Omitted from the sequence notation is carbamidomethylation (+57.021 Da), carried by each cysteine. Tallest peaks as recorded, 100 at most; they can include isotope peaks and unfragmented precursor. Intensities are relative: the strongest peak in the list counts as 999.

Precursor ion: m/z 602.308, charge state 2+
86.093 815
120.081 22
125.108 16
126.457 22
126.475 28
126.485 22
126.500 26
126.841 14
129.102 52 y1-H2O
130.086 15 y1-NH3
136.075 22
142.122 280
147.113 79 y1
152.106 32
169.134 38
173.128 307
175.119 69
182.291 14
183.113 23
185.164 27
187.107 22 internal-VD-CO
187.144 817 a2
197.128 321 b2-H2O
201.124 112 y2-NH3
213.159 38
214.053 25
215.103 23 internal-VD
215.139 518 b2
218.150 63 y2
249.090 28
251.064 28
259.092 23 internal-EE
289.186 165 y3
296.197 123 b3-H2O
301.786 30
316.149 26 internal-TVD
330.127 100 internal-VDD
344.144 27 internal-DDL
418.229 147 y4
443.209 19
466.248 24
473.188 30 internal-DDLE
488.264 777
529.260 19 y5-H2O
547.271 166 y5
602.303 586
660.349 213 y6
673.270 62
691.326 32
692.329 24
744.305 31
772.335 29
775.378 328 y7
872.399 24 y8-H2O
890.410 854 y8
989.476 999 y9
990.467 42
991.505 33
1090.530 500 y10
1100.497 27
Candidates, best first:
  ITVDDLEEAAK	0.99
Modified residues: none | Matched intensity: 61% | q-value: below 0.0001 | Protein: Cyclase (SMACR_03917, A0A8S9A343) | Protein positions: 195-205 | Residues whose order the peaks leave open: none

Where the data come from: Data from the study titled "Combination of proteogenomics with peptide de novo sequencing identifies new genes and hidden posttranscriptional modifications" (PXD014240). Taxonomy: Sordaria macrospora. Enzyme used for proteolysis: trypsin.